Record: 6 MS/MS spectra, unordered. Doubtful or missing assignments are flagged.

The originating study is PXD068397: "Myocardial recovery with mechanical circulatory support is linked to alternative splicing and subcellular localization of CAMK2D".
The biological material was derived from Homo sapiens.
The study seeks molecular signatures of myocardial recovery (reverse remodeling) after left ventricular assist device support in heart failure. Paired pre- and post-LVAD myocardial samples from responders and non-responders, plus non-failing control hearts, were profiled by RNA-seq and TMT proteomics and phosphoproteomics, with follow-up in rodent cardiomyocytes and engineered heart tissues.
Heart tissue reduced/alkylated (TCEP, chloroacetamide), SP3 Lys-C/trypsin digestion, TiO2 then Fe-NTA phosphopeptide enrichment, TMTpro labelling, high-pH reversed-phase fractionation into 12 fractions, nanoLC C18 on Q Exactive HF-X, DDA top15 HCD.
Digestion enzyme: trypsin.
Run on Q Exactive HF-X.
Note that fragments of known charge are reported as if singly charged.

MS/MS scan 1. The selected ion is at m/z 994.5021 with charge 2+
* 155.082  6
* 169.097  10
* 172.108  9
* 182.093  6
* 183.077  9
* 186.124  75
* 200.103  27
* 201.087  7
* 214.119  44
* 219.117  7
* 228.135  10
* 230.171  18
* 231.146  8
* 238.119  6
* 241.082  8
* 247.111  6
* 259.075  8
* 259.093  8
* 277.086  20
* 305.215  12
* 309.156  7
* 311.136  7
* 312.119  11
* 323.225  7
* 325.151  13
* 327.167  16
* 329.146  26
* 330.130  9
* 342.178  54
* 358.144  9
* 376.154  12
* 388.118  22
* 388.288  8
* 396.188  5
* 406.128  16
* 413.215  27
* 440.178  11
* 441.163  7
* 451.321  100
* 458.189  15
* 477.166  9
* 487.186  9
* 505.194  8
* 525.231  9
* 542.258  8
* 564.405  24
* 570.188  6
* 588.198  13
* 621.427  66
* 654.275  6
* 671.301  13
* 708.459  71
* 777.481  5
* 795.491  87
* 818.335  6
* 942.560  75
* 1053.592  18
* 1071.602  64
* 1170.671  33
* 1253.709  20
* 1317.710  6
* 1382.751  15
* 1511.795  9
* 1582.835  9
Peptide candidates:
* NVQAEEM(ox)VEFSSGLK(tmtpro) (prob. 99%)
Precursor error: +0.2 ppm
Protein match: ATP synthase F(1) complex subunit alpha, mitochondrial (ATP5F1A, P25705)
Position in protein: 89-103
Residues the ladder does not order: N1-V2
Fragment annotation:
* 155.082  6 [n/a]
* 169.097  10 [n/a]
* 172.108  9 [internal QA-CO]
* 182.093  6 [n/a]
* 183.077  9 [internal AE-H2O]
* 186.124  75 [a2]
* 200.103  27 [internal QA]
* 201.087  7 [internal AE]
* 214.119  44 [b2]
* 219.117  7 [internal M(ox)V-CO]
* 228.135  10 [internal VQ]
* 230.171  18 [n/a]
* 231.146  8 [n/a]
* 238.119  6 [n/a]
* 241.082  8 [internal EE-H2O]
* 247.111  6 [internal M(ox)V]
* 259.075  8 [internal EM(ox)-H2O]
* 259.093  8 [internal EE]
* 277.086  20 [internal EM(ox)]
* 305.215  12 [intact tag]
* 309.156  7 [n/a]
* 311.136  7 [internal QAE-H2O]
* 312.119  11 [internal AEE-H2O]
* 323.225  7 [n/a]
* 325.151  13 [b3-NH3]
* 327.167  16 [n/a]
* 329.146  26 [internal QAE]
* 330.130  9 [internal AEE]
* 342.178  54 [b3]
* 358.144  9 [internal EM(ox)V-H2O]
* 376.154  12 [internal EM(ox)V]
* 388.118  22 [internal EEM(ox)-H2O]
* 388.288  8 [n/a]
* 396.188  5 [b4-NH3]
* 406.128  16 [internal EEM(ox)]
* 413.215  27 [b4]
* 440.178  11 [n/a]
* 441.163  7 [n/a]
* 451.321  100 [y1]
* 458.189  15 [internal QAEE]
* 477.166  9 [internal AEEM(ox)]
* 487.186  9 [n/a]
* 505.194  8 [internal EEM(ox)V]
* 525.231  9 [b5-NH3]
* 542.258  8 [b5]
* 564.405  24 [y2]
* 570.188  6 [n/a]
* 588.198  13 [n/a]
* 621.427  66 [y3]
* 654.275  6 [b6-NH3]
* 671.301  13 [b6]
* 708.459  71 [y4]
* 777.481  5 [y5-H2O]
* 795.491  87 [y5]
* 818.335  6 [b7]
* 942.560  75 [y6]
* 1053.592  18 [y7-H2O]
* 1071.602  64 [y7]
* 1170.671  33 [y8]
* 1253.709  20 [y9-CH4SO]
* 1317.710  6 [y9]
* 1382.751  15 [y10-CH4SO]
* 1511.795  9 [y11-CH4SO]
* 1582.835  9 [y12-CH4SO]

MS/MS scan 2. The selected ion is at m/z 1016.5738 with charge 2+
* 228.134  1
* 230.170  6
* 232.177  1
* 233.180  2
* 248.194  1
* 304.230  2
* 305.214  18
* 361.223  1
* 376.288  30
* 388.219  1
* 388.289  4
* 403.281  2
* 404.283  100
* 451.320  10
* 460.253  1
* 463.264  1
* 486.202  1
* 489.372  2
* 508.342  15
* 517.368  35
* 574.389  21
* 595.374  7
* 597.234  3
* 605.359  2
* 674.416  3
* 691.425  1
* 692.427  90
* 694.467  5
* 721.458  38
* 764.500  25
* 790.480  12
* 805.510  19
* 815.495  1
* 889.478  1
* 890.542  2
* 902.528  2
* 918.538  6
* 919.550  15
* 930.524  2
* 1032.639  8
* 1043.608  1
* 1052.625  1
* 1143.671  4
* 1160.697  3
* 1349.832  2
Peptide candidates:
* [+304.2071]-VLGFC[+47.9847]QLNLPSGK[+304.2071] (prob. 40%)
* something unlisted (prob. 60%)
Fragment annotation:
* 228.134  1 [internal LN]
* 230.170  6 [n/a]
* 232.177  1 [n/a]
* 233.180  2 [n/a]
* 248.194  1 [n/a]
* 304.230  2 [n/a]
* 305.214  18 [intact tag]
* 361.223  1 [n/a]
* 376.288  30 [a1]
* 388.219  1 [n/a]
* 388.289  4 [n/a]
* 403.281  2 [n/a]
* 404.283  100 [b1]
* 451.320  10 [y1]
* 460.253  1 [n/a]
* 463.264  1 [n/a]
* 486.202  1 [n/a]
* 489.372  2 [a2]
* 508.342  15 [y2]
* 517.368  35 [b2]
* 574.389  21 [b3]
* 595.374  7 [y3]
* 597.234  3 [n/a]
* 605.359  2 [n/a]
* 674.416  3 [y4-H2O]
* 691.425  1 [n/a]
* 692.427  90 [y4]
* 694.467  5 [n/a]
* 721.458  38 [b4]
* 764.500  25 [n/a]
* 790.480  12 [n/a]
* 805.510  19 [y5]
* 815.495  1 [n/a]
* 889.478  1 [n/a]
* 890.542  2 [n/a]
* 902.528  2 [y6-NH3]
* 918.538  6 [n/a]
* 919.550  15 [y6]
* 930.524  2 [n/a]
* 1032.639  8 [y7]
* 1043.608  1 [n/a]
* 1052.625  1 [n/a]
* 1143.671  4 [y8-NH3]
* 1160.697  3 [y8]
* 1349.832  2 [n/a]

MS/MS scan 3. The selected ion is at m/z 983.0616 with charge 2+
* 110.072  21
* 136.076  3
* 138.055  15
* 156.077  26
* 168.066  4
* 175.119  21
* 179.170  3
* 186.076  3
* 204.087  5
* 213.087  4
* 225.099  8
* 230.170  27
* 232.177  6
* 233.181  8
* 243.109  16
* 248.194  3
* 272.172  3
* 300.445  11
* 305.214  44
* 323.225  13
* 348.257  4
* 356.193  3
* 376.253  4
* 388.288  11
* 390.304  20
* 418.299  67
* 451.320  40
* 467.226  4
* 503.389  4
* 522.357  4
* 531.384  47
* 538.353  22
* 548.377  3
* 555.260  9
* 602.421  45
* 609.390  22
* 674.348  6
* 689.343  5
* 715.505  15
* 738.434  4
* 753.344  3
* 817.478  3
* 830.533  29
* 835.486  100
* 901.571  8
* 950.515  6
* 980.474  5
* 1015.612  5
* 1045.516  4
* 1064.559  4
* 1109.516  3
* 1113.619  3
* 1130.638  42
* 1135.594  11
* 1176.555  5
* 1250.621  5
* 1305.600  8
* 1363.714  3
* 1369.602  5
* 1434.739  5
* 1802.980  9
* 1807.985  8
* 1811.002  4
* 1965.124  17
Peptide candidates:
* (tmtpro)-LIAIN(deam)ANDPEASK(tmtpro) (prob. 99%)
Precursor error: +0.6 ppm
Protein match: Inorganic pyrophosphatase 2, mitochondrial (PPA2, Q9H2U2)
Position in protein: 204-216
Residues the ladder does not order: none
Fragment annotation:
* 110.072  21 [n/a]
* 136.076  3 [n/a]
* 138.055  15 [n/a]
* 156.077  26 [n/a]
* 168.066  4 [n/a]
* 175.119  21 [n/a]
* 179.170  3 [n/a]
* 186.076  3 [n/a]
* 204.087  5 [n/a]
* 213.087  4 [internal DP]
* 225.099  8 [n/a]
* 230.170  27 [n/a]
* 232.177  6 [n/a]
* 233.181  8 [n/a]
* 243.109  16 [n/a]
* 248.194  3 [n/a]
* 272.172  3 [n/a]
* 300.445  11 [n/a]
* 305.214  44 [intact tag]
* 323.225  13 [n/a]
* 348.257  4 [n/a]
* 356.193  3 [n/a]
* 376.253  4 [n/a]
* 388.288  11 [n/a]
* 390.304  20 [a1]
* 418.299  67 [b1]
* 451.320  40 [y1]
* 467.226  4 [n/a]
* 503.389  4 [a2]
* 522.357  4 [n/a]
* 531.384  47 [b2]
* 538.353  22 [y2]
* 548.377  3 [n/a]
* 555.260  9 [n/a]
* 602.421  45 [b3]
* 609.390  22 [y3]
* 674.348  6 [n/a]
* 689.343  5 [n/a]
* 715.505  15 [b4]
* 738.434  4 [y4]
* 753.344  3 [n/a]
* 817.478  3 [y5-H2O]
* 830.533  29 [b5]
* 835.486  100 [y5]
* 901.571  8 [b6]
* 950.515  6 [y6]
* 980.474  5 [n/a]
* 1015.612  5 [b7]
* 1045.516  4 [n/a]
* 1064.559  4 [y7]
* 1109.516  3 [n/a]
* 1113.619  3 [b8-NH3]
* 1130.638  42 [b8]
* 1135.594  11 [y8]
* 1176.555  5 [n/a]
* 1250.621  5 [y9]
* 1305.600  8 [n/a]
* 1363.714  3 [y10]
* 1369.602  5 [n/a]
* 1434.739  5 [y11]
* 1802.980  9 [n/a]
* 1807.985  8 [n/a]
* 1811.002  4 [n/a]
* 1965.124  17 [parent]

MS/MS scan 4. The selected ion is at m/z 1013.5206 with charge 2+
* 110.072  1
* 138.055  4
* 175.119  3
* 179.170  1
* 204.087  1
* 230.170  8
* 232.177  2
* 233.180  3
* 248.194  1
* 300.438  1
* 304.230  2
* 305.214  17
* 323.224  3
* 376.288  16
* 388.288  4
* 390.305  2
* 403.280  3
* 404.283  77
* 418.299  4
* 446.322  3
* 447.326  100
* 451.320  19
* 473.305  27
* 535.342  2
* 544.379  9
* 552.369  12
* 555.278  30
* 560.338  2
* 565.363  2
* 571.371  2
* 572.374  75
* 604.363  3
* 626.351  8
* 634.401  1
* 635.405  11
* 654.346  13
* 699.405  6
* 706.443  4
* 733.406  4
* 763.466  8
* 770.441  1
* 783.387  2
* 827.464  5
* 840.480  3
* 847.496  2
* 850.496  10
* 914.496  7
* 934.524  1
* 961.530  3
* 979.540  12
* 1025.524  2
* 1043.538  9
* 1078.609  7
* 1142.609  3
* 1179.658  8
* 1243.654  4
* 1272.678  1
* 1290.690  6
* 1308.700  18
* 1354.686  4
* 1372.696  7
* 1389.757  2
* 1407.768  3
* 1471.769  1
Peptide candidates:
* [+304.2071]-VC[+47.9847]VETVESGAM[+15.9949]TK[+304.2071] (prob. 40%)
* something unlisted (prob. 60%)
Fragment annotation:
* 110.072  1 [n/a]
* 138.055  4 [n/a]
* 175.119  3 [n/a]
* 179.170  1 [n/a]
* 204.087  1 [n/a]
* 230.170  8 [n/a]
* 232.177  2 [n/a]
* 233.180  3 [n/a]
* 248.194  1 [n/a]
* 300.438  1 [n/a]
* 304.230  2 [n/a]
* 305.214  17 [intact tag]
* 323.224  3 [n/a]
* 376.288  16 [a1]
* 388.288  4 [n/a]
* 390.305  2 [n/a]
* 403.280  3 [n/a]
* 404.283  77 [b1]
* 418.299  4 [n/a]
* 446.322  3 [n/a]
* 447.326  100 [n/a]
* 451.320  19 [y1]
* 473.305  27 [n/a]
* 535.342  2 [y2-NH3]
* 544.379  9 [n/a]
* 552.369  12 [y2]
* 555.278  30 [b2]
* 560.338  2 [n/a]
* 565.363  2 [n/a]
* 571.371  2 [n/a]
* 572.374  75 [n/a]
* 604.363  3 [n/a]
* 626.351  8 [a3]
* 634.401  1 [n/a]
* 635.405  11 [y3-CH4SO]
* 654.346  13 [b3]
* 699.405  6 [y3]
* 706.443  4 [y4-CH4SO]
* 733.406  4 [n/a]
* 763.466  8 [y5-CH4SO]
* 770.441  1 [y4]
* 783.387  2 [b4]
* 827.464  5 [y5]
* 840.480  3 [n/a]
* 847.496  2 [n/a]
* 850.496  10 [y6-CH4SO]
* 914.496  7 [y6]
* 934.524  1 [n/a]
* 961.530  3 [n/a]
* 979.540  12 [y7-CH4SO]
* 1025.524  2 [y7-H2O]
* 1043.538  9 [y7]
* 1078.609  7 [y8-CH4SO]
* 1142.609  3 [y8]
* 1179.658  8 [y9-CH4SO]
* 1243.654  4 [y9]
* 1272.678  1 [n/a]
* 1290.690  6 [n/a]
* 1308.700  18 [y10-CH4SO]
* 1354.686  4 [y10-H2O]
* 1372.696  7 [y10]
* 1389.757  2 [n/a]
* 1407.768  3 [y11-CH4SO]
* 1471.769  1 [y11]

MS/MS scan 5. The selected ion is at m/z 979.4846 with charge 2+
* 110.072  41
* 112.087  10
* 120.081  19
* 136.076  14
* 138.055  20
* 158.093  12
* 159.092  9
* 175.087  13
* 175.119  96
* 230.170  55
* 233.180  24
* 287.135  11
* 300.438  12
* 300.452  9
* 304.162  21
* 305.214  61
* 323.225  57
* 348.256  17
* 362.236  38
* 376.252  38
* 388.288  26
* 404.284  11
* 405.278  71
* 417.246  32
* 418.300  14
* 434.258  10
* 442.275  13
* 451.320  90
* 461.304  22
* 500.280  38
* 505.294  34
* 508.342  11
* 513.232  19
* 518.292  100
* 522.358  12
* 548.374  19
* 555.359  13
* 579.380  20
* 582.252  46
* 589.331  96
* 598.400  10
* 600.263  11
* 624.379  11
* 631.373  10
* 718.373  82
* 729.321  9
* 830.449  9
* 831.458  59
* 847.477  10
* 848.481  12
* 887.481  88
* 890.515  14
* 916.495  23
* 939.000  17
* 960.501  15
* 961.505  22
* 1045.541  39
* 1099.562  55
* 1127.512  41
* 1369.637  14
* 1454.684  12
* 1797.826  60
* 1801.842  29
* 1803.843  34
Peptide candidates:
* [+304.2071]-AEWRC[+47.9847]EIEATLER (prob. 40%)
* something unlisted (prob. 60%)
Fragment annotation:
* 110.072  41 [n/a]
* 112.087  10 [immonium R-NH3]
* 120.081  19 [n/a]
* 136.076  14 [n/a]
* 138.055  20 [n/a]
* 158.093  12 [y1-NH3]
* 159.092  9 [immonium W]
* 175.087  13 [n/a]
* 175.119  96 [y1]
* 230.170  55 [n/a]
* 233.180  24 [n/a]
* 287.135  11 [y2-NH3]
* 300.438  12 [n/a]
* 300.452  9 [n/a]
* 304.162  21 [y2]
* 305.214  61 [intact tag]
* 323.225  57 [n/a]
* 348.256  17 [a1]
* 362.236  38 [n/a]
* 376.252  38 [b1]
* 388.288  26 [n/a]
* 404.284  11 [n/a]
* 405.278  71 [n/a]
* 417.246  32 [y3]
* 418.300  14 [n/a]
* 434.258  10 [n/a]
* 442.275  13 [n/a]
* 451.320  90 [n/a]
* 461.304  22 [n/a]
* 500.280  38 [y4-H2O]
* 505.294  34 [b2]
* 508.342  11 [n/a]
* 513.232  19 [n/a]
* 518.292  100 [y4]
* 522.358  12 [n/a]
* 548.374  19 [n/a]
* 555.359  13 [n/a]
* 579.380  20 [n/a]
* 582.252  46 [n/a]
* 589.331  96 [y5]
* 598.400  10 [n/a]
* 600.263  11 [n/a]
* 624.379  11 [n/a]
* 631.373  10 [n/a]
* 718.373  82 [y6]
* 729.321  9 [n/a]
* 830.449  9 [b4-NH3]
* 831.458  59 [y7]
* 847.477  10 [b4]
* 848.481  12 [n/a]
* 887.481  88 [n/a]
* 890.515  14 [n/a]
* 916.495  23 [n/a]
* 939.000  17 [n/a]
* 960.501  15 [y8]
* 961.505  22 [n/a]
* 1045.541  39 [n/a]
* 1099.562  55 [n/a]
* 1127.512  41 [b6]
* 1369.637  14 [b8]
* 1454.684  12 [n/a]
* 1797.826  60 [n/a]
* 1801.842  29 [n/a]
* 1803.843  34 [n/a]

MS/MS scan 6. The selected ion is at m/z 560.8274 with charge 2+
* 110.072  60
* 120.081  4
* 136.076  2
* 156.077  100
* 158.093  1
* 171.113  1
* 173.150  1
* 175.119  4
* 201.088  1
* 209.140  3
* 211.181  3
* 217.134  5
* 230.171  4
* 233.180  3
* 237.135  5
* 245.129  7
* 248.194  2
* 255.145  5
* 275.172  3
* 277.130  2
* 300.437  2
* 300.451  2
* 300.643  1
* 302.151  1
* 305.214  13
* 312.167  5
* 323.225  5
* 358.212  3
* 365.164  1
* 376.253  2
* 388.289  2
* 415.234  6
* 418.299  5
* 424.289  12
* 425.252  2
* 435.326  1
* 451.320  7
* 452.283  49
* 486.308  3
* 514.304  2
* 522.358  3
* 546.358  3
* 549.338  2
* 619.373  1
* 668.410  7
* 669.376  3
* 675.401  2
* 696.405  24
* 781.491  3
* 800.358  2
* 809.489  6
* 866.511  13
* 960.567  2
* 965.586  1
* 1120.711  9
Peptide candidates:
* (tmtpro)-FPFLGVH (prob. 98%)
Precursor error: +0.1 ppm
Protein match: L-2-hydroxyglutarate dehydrogenase, mitochondrial (L2HGDH, Q9H9P8)
Position in protein: 308-314
Residues the ladder does not order: none
Fragment annotation:
* 110.072  60 [immonium H]
* 120.081  4 [immonium F]
* 136.076  2 [n/a]
* 156.077  100 [y1]
* 158.093  1 [n/a]
* 171.113  1 [internal LG]
* 173.150  1 [n/a]
* 175.119  4 [n/a]
* 201.088  1 [n/a]
* 209.140  3 [n/a]
* 211.181  3 [n/a]
* 217.134  5 [internal PF-CO]
* 230.171  4 [n/a]
* 233.180  3 [n/a]
* 237.135  5 [y2-H2O]
* 245.129  7 [internal PF]
* 248.194  2 [n/a]
* 255.145  5 [y2]
* 275.172  3 [n/a]
* 277.130  2 [n/a]
* 300.437  2 [n/a]
* 300.451  2 [n/a]
* 300.643  1 [n/a]
* 302.151  1 [n/a]
* 305.214  13 [intact tag]
* 312.167  5 [y3]
* 323.225  5 [n/a]
* 358.212  3 [internal PFL]
* 365.164  1 [n/a]
* 376.253  2 [n/a]
* 388.289  2 [n/a]
* 415.234  6 [internal PFLG]
* 418.299  5 [n/a]
* 424.289  12 [a1]
* 425.252  2 [y4]
* 435.326  1 [n/a]
* 451.320  7 [n/a]
* 452.283  49 [b1]
* 486.308  3 [n/a]
* 514.304  2 [internal PFLGV]
* 522.358  3 [n/a]
* 546.358  3 [n/a]
* 549.338  2 [b2]
* 619.373  1 [n/a]
* 668.410  7 [a3]
* 669.376  3 [y6]
* 675.401  2 [n/a]
* 696.405  24 [b3]
* 781.491  3 [a4]
* 800.358  2 [n/a]
* 809.489  6 [b4]
* 866.511  13 [b5]
* 960.567  2 [n/a]
* 965.586  1 [b6]
* 1120.711  9 [n/a]